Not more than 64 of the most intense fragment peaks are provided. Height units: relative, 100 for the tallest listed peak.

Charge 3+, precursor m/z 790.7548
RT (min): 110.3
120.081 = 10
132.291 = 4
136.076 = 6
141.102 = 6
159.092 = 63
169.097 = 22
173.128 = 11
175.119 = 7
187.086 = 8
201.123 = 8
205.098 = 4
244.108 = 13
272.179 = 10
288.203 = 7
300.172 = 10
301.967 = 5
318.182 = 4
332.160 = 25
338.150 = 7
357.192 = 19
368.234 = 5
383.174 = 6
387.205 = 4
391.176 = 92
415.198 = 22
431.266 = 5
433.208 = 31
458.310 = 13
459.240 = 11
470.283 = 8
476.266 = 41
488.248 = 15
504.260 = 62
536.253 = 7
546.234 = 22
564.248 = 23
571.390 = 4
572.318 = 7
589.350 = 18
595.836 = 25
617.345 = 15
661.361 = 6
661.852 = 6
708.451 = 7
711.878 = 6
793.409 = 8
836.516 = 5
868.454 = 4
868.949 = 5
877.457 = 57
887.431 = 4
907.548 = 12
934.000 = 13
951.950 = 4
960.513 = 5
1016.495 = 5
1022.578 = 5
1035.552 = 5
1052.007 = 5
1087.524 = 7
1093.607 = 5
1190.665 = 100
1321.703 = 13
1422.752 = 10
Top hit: FGWIIPAYTMPADAQHIAVLR
Confidence: confident, 99%
Modifications: none; Formula: C112H168N28O27S; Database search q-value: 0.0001; Measured neutral mass: 2369.243 Da
Identified fragments:
| m/z | ion |
|---|---|
| 175.119 | y1 |
| 288.203 | y2 |
| 458.310 | y4 |
| 571.390 | y5 |
| 708.451 | y6 |
| 836.516 | y7 |
| 907.548 | y8 |
| 1022.578 | y9 |
| 1093.607 | y10 |
| 1190.665 | y11 |
| 595.836 | y11++ |
| 1321.703 | y12 |
| 661.361 | y12++ |
| 1422.752 | y13 |
| 711.878 | y13++ |
| 793.409 | y14++ |
| 877.457 | y16++ |
| 934.000 | y17++ |
| 205.098 | b2 |
| 391.176 | b3 |
| 504.260 | b4 |
| 617.345 | b5 |
| 868.454 | y16-H2O++ |
| 868.949 | y16-NH3++ |
| 187.086 | b2-H2O |
| 476.266 | a4 |
| 589.350 | a5 |
| 141.102 | PA-CO internal |
| 169.097 | PA internal |
| 244.108 | GW internal |
| 300.172 | WI internal |
| 332.160 | PAY internal |
| 357.192 | GWI internal |
| 433.208 | PAYT internal |
| 564.248 | PAYTM internal |
| 120.081 | imm(F) |
| 136.076 | imm(Y) |
| 159.092 | imm(W) |

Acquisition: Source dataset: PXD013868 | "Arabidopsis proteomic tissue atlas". Material from Arabidopsis thaliana was analysed. Peptides were produced with trypsin as the protease. Note that the data were acquired on Q Exactive HF with HCD fragmentation.